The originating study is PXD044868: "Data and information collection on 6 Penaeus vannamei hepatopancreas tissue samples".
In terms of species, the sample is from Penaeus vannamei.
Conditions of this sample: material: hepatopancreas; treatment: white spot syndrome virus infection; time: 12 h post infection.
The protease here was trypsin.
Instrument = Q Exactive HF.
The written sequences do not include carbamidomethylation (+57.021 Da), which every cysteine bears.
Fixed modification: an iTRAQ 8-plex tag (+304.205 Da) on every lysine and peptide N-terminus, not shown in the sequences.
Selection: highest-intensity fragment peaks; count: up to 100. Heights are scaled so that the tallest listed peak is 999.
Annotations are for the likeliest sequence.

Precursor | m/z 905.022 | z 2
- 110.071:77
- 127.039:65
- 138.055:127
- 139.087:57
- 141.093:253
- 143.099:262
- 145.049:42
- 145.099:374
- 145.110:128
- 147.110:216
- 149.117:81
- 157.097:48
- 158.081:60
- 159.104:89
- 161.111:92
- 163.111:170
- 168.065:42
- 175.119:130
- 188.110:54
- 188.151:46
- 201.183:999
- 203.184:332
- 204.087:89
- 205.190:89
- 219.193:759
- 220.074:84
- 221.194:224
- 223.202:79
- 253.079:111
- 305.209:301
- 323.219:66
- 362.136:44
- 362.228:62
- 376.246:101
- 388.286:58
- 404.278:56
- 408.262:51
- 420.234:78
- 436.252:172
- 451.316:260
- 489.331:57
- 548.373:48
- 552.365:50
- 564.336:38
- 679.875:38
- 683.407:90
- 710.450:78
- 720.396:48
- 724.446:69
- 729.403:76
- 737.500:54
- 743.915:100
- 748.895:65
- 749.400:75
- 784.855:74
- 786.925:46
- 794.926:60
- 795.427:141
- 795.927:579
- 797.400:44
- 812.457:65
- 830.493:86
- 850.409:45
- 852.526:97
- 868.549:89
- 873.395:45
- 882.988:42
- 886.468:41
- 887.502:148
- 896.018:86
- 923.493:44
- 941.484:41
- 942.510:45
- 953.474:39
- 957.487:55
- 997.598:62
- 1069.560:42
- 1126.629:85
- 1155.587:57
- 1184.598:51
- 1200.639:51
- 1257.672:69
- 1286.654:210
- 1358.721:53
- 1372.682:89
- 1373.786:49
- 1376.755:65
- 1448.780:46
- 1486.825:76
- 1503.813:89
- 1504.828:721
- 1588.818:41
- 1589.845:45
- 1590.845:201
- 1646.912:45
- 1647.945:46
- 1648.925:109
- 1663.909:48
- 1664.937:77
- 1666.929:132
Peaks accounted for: 305.209 whole tag; 451.316 y1; 436.252 b1; 795.427 y4-NH3; 683.407 y3; 868.549 b2; 896.018 precursor-H2O^2+; 1126.629 b4; 1257.672 b5; 812.457 y4; 997.598 b3; 1358.721 b6; 408.262 a1; 552.365 y2; 1373.786 y6; 923.493 y5-H2O; 941.484 y5; 679.875 b6^2+
Possible peptides:
- MKEEMTK (90%)
Modified residues: only the fixed ones | Elemental formula: C57[13C]21H137N18[15N]3O22S2 | Calculated monoisotopic mass: 1808.0304 Da | Matched intensity: 15% | Cleavages seen: 6 of 6 | Stretches of unproven order: none